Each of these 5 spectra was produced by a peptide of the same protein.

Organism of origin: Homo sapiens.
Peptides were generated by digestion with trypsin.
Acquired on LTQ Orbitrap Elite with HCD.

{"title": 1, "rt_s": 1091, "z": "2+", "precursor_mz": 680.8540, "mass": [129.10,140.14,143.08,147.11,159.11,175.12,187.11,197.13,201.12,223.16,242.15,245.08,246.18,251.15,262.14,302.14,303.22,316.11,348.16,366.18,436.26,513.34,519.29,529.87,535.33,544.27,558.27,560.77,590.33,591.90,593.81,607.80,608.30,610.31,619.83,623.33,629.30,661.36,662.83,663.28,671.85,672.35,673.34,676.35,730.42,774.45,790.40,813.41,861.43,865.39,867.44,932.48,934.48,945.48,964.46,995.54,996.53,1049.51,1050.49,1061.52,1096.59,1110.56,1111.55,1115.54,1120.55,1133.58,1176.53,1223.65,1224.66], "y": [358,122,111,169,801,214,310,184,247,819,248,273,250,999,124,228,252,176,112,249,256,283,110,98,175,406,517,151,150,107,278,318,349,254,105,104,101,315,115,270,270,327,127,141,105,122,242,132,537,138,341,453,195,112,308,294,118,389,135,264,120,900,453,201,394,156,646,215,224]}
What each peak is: b2 = 251.15, y9 = 1110.56, a2 = 223.16, b9^2 = 558.27, y1-H2O = 129.10, b10^2 isotope = 608.30, y7 = 867.44, prec-NH3^2 = 672.35, b10^2 = 607.80, y8 = 995.54, prec-H2O^2 = 671.85, y2 = 246.18, b3 = 366.18, y10 isotope = 1224.66, y10 = 1223.65, b9 = 1115.54, y1 = 147.11, b3-H2O = 348.16, b5-H2O = 623.33
Sequence: HLDKFSSYHVK
Reliability: confident, 99%

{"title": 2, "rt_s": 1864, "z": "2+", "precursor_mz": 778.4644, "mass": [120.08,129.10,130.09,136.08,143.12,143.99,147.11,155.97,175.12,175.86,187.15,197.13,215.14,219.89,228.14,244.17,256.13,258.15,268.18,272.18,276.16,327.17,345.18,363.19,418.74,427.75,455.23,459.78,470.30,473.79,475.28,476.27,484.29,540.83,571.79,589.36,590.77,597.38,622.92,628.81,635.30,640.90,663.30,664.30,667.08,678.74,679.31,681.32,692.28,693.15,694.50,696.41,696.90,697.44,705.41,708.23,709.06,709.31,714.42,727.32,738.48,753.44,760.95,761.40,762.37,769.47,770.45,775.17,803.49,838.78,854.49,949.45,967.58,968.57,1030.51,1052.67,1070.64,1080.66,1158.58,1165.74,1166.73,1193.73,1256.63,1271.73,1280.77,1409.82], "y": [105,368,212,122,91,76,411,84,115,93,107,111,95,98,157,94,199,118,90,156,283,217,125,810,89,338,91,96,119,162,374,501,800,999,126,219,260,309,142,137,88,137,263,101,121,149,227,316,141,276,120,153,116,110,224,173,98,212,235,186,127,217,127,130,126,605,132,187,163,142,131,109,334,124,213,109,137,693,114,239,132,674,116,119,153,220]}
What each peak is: b11^2 = 540.83, y3 = 363.19, b10^2 = 484.29, b11 = 1080.66, b12 = 1193.73, prec-H2O^2 = 769.47, y4 = 476.27, y1 = 147.11, b10-H2O^2 = 475.28, y1-H2O = 129.10, b9^2 = 427.75, b10 = 967.58, b12^2 = 597.38, y2 = 276.16, a12 = 1165.74, y14^2 = 714.42, b14^2 = 705.41, b14 = 1409.82, y5 = 589.36, b8 = 753.44, y1-NH3 = 130.09, int. SPA = 256.13, y7 = 803.49, b14-H2O^2 = 696.41, b13 = 1280.77, b13^2 = 640.90, y10 = 1070.64, b9 = 854.49, y3-H2O = 345.18, y13 = 1271.73, y2-H2O = 258.15, b14-NH3^2 = 696.90, int. TL-H2O = 197.13, int. TL-CO = 187.15, int. TL = 215.14, b2-NH3 = 268.18, b9-H2O^2 = 418.74
Sequence: KRGGSPAVTLLISEK
Reliability: confident, 99%

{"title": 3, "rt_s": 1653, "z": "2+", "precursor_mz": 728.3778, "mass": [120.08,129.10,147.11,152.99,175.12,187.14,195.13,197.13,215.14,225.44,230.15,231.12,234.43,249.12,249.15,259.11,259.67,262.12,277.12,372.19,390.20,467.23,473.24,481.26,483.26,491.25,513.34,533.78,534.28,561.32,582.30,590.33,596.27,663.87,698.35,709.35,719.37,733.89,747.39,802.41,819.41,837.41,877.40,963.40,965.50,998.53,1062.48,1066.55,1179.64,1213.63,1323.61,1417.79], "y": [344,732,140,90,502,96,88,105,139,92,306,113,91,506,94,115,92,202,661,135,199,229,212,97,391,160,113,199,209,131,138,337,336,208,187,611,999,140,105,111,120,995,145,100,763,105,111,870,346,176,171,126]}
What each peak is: prec-H2O^2 = 719.37, y6 = 837.41, y8 = 1066.55, y7 = 965.50, b2 = 277.12, y5 = 709.35, a2 = 249.12, y1 = 175.12, y7^2 = 483.26, y9 = 1179.64, imm. F = 120.08, y9^2 = 590.33, y4 = 596.27, int. TK = 230.15, y3 = 467.23, b4-H2O = 473.24, y8^2 isotope = 534.28, y10^2 = 663.87, y8^2 = 533.78, b3 = 390.20, b4 = 491.25, int. LT = 215.14, b3-H2O = 372.19, y6-H2O = 819.41, b2-H2O = 259.11, b6 = 747.39
Sequence: EFLTKQIEYER
Reliability: confident, 99%

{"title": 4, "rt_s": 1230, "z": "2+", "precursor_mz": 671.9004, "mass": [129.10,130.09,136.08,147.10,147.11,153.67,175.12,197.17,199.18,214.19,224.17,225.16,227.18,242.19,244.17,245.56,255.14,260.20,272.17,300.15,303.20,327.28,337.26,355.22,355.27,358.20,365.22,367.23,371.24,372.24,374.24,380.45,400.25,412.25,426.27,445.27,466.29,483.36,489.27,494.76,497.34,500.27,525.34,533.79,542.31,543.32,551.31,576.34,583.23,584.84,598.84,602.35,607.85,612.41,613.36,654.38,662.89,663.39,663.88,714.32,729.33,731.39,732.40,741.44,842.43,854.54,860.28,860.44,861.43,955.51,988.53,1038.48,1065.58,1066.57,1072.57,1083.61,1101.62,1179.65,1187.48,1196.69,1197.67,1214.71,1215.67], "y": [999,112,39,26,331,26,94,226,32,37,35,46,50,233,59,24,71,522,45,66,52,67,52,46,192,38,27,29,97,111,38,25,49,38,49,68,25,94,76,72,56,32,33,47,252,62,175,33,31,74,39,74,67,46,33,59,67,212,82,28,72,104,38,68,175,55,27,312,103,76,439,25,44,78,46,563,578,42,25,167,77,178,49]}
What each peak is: y1-H2O = 129.10, y9 = 1101.62, b9 = 1083.61, y2 = 260.20, y8 = 988.53, y1 = 147.11, y7 = 860.44, b9^2 = 542.31, b2 = 242.19, prec-NH3^2 = 663.39, b3 = 355.27, y10 = 1214.71, y9^2 = 551.31, y7-H2O = 842.43, b10 = 1196.69, y1-NH3 = 130.09, y6 = 731.39, b4 = 483.36, b9-NH3 = 1066.57, y10-NH3 = 1197.67, y4 = 489.27, y5 = 602.35, y8^2 = 494.76, b6 = 741.44, prec-H2O^2 = 662.89, y10^2 = 607.85, a3 = 327.28, b7 = 854.54, b3-H2O = 337.26, int. II = 227.18, b9-NH3^2 = 533.79, b2-NH3 = 225.16, b5 = 612.41, b9-H2O = 1065.58, b10-NH3 = 1179.65, b10^2 = 598.84, y3-NH3 = 358.20, a2 = 214.19, b2-H2O = 224.17, int. II-CO = 199.18, int. IKEE = 500.27
Sequence: KIIKEEINDIK
Reliability: confident, 99%

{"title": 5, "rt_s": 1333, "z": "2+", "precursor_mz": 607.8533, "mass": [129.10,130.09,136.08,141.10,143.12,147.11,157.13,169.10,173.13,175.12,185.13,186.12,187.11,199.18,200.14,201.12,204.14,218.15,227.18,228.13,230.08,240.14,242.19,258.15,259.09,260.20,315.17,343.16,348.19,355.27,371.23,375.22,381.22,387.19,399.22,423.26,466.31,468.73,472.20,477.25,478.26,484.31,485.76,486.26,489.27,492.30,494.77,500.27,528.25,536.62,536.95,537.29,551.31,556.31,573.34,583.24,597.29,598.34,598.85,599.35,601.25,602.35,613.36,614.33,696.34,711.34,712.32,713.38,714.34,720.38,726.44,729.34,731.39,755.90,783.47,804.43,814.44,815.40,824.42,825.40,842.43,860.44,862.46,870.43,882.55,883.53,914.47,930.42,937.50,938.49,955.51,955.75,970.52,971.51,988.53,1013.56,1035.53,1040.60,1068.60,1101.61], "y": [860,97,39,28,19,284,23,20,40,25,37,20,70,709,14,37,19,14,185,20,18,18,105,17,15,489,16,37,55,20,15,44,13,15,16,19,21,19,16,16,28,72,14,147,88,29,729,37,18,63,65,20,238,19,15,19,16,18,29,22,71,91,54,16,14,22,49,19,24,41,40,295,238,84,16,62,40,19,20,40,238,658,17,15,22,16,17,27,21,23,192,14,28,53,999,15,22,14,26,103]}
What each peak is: y8 = 988.53, y1-H2O = 129.10, y8^2 = 494.77, a2 = 199.18, y7 = 860.44, y2 = 260.20, y1 = 147.11, y9^2 = 551.31, y6 = 731.39, y7-H2O = 842.43, b8 = 955.51, b2 = 227.18, y8-NH3^2 = 486.26, y2-H2O = 242.19, y9 = 1101.61, y1-NH3 = 130.09, y5 = 602.35, y4 = 489.27, b4 = 484.31, b5 = 613.36, y8-NH3 = 971.51, y3 = 375.22, b6 = 726.44, int. IKEE = 500.27, int. IND = 343.16, prec-H2O^2 = 598.85, b8^2 = 478.26, y8-H2O = 970.52, b9 = 1068.60, b8-NH3 = 938.49, prec-NH3^2 = 599.35, b8-H2O = 937.50, b4-H2O = 466.31, int. IN = 228.13, b3 = 355.27, y6-H2O = 713.38, int. ND = 230.08, int. KE-H2O = 240.14, int. KE = 258.15, int. EIND = 472.20, int. EE = 259.09, int. KEE = 387.19, int. IKE = 371.23, y8-H2O^2 = 485.76, a9 = 1040.60, int. IN-CO = 200.14
Sequence: IIKEEINDIK
Reliability: confident, 99%

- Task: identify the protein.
  Cyclic GMP-AMP synthase (CGAS, Q8N884).

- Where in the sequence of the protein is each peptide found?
  KIIKEEINDIK (282-292), IIKEEINDIK (283-292), KRGGSPAVTLLISEK (301-315), HLDKFSSYHVK (429-439), EFLTKQIEYER (502-512).

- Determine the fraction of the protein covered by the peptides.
  48 of 522 amino acid residues (9%).